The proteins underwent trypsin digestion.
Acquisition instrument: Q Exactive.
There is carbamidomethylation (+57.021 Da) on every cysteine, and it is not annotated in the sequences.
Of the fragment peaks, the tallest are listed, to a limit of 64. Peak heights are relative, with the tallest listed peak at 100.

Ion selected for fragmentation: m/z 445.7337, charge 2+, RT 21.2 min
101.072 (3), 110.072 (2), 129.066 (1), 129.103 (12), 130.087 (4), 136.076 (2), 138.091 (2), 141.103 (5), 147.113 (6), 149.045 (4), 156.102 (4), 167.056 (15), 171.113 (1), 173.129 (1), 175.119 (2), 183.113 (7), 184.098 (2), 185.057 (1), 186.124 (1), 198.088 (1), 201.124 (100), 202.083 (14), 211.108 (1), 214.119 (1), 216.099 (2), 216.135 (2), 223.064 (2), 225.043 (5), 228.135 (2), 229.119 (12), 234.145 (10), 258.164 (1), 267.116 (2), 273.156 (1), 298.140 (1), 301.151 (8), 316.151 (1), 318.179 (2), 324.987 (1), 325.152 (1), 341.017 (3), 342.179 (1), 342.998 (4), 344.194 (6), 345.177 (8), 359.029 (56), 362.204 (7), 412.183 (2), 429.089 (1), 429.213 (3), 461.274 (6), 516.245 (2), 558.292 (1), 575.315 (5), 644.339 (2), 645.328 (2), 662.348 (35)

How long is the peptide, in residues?
The peptide has 8 residues.

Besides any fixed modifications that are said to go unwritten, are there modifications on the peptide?
No, none.

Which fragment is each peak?
147.11 y1 +K
234.15 y2 +S
362.20 y3 +Q
461.27 y4 +V
575.32 y5 +N
662.35 y6 +S
229.12 b2 +DL
316.15 b3 +S
129.10 y1-H2O
130.09 y1-NH3
216.14 y2-H2O
344.19 y3-H2O
345.18 y3-NH3
558.29 y5-NH3
644.34 y6-H2O
645.33 y6-NH3
211.11 b2-H2O
298.14 b3-H2O
412.18 b4-H2O
201.12 a2
186.12 int NV-CO
198.09 int QS-H2O
202.08 int SN
214.12 int NV
216.10 int QS
228.14 int VQ
301.15 int SNV
342.18 int NVQ
429.21 int SNVQ
101.07 imm(Q)

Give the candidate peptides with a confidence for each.
1. DLSNVQSK | 99%

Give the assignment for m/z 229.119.
The annotation at m/z 229.119 is b2, which stands for the first 2 residues (DL), charge 1+.

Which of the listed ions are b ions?
b2 and b3.

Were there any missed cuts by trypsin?
No site was missed.

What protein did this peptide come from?
Microtubule-associated protein tau (MAPT, P10636), residues 600 to 607.